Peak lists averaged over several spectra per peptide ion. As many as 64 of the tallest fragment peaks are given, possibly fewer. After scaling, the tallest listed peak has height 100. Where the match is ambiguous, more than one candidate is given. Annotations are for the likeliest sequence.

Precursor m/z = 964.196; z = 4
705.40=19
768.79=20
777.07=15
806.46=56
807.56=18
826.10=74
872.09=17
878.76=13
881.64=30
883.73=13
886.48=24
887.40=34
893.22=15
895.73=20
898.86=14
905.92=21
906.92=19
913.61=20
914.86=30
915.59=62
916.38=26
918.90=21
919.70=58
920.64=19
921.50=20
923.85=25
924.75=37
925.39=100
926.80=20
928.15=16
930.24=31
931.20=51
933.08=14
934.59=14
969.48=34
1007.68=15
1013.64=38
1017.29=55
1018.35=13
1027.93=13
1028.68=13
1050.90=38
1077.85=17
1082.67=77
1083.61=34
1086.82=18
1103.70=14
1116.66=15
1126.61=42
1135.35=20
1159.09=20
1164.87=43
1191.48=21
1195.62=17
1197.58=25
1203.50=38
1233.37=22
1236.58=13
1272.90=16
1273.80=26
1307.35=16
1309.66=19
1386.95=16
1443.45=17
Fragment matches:
mz,ion
705.40,y6
806.46,y7
969.48,y8
1082.67,y9
1195.62,y10
1309.66,y11
914.86,y15++
1233.37,y20++
826.10,b13++
1013.64,b16++
1077.85,b17++
1135.35,b18++
887.40,b21+++
1386.95,b22++
1443.45,b23++
1050.90,b25+++
777.07,b13-H3PO4++
1017.29,b8 or b24+++
1164.87,b28+++ or y29-H3PO4+++
1191.48,b19++ or y29-H2O+++
807.56,y7 isotope
1083.61,y9 isotope
First choice: YTDEGKRS(+79.97)PQFFNPYDKDLYNLLYTNLDDTK - medium, 80%; or YT(+79.97)DEGKRSPQFFNPYDKDLYNLLYTNLDDTK - very low, 15%

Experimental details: The material is from Plasmodium falciparum. Fragmented using CID. Fragment tolerance: 0.5 m/z.